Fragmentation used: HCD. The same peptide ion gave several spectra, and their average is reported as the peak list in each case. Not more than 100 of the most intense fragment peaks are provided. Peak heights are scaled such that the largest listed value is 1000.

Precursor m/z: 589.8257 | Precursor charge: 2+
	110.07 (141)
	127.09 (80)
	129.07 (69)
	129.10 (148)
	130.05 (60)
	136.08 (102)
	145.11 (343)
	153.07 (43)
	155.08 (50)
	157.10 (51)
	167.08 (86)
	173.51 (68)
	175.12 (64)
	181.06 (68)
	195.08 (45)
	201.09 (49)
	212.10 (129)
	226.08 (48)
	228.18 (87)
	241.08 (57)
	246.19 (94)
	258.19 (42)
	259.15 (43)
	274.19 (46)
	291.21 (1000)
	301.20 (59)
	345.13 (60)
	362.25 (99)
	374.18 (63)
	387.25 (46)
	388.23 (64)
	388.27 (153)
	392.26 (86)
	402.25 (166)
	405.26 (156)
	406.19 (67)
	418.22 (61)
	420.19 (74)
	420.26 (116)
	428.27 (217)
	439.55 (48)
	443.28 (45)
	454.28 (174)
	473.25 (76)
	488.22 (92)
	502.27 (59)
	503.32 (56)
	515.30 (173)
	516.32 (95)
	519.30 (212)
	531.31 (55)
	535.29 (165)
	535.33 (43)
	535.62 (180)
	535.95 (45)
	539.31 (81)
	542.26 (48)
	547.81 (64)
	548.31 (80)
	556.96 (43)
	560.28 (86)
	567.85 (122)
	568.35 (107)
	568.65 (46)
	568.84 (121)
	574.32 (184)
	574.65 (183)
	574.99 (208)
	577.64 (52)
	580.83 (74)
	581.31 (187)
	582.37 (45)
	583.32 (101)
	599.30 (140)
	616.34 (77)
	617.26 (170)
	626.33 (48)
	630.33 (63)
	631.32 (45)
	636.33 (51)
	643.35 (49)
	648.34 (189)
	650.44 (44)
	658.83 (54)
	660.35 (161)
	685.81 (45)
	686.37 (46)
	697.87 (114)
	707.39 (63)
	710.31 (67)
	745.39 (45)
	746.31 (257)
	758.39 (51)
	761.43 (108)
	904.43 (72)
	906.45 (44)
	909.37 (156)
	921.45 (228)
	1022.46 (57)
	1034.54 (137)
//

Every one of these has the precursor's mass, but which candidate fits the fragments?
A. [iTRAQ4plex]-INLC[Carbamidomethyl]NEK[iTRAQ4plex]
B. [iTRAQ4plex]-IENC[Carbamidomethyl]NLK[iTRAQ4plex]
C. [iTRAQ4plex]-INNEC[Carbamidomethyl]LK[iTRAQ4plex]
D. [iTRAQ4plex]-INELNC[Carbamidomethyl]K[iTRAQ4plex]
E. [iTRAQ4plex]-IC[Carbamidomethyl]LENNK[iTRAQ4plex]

E, peptide [iTRAQ4plex]-IC[Carbamidomethyl]LENNK[iTRAQ4plex].

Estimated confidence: 99%
Fragment matches: 145.11 -> cleaved tag, 258.19 -> b1, 274.19 -> y1-NH3, 291.21 -> y1, 387.25 -> y2-H2O, 388.23 -> y2-NH3, 405.26 -> y2, 418.22 -> b2, 502.27 -> y3-NH3, 503.32 -> a3, 519.30 -> y3, 531.31 -> b3, 581.31 -> precursor-NH3(2+), 630.33 -> y4-H2O, 631.32 -> y4-NH3, 648.34 -> y4, 660.35 -> b4, 761.43 -> y5, 904.43 -> y6-NH3, 921.45 -> y6